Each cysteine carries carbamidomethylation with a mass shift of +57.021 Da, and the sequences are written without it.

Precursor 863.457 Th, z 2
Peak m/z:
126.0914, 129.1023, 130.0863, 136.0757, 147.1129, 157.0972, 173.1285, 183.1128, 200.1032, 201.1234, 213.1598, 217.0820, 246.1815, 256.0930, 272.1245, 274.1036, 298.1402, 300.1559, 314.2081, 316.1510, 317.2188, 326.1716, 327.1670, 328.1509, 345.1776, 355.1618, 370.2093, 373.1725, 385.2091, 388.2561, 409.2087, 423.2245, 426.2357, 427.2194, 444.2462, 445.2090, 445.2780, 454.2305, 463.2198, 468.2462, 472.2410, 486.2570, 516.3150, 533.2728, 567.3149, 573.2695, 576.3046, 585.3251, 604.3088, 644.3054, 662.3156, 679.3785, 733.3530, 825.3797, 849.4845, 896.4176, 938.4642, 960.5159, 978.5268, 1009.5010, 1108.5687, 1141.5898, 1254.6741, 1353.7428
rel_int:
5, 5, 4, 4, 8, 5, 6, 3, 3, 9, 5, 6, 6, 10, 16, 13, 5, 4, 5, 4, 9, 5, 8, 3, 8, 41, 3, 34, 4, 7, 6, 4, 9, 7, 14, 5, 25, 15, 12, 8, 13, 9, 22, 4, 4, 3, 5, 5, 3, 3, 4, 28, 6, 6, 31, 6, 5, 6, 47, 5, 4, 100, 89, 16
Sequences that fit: unidentified
Observed mass: 1724.899 Da

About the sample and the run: The analysed material came from Borreliella burgdorferi. Recorded for this sample: run type: fraction series; strain: B31-5A4; extract: total proteome, high pH reversed-phase fractionation; fraction: fraction 2.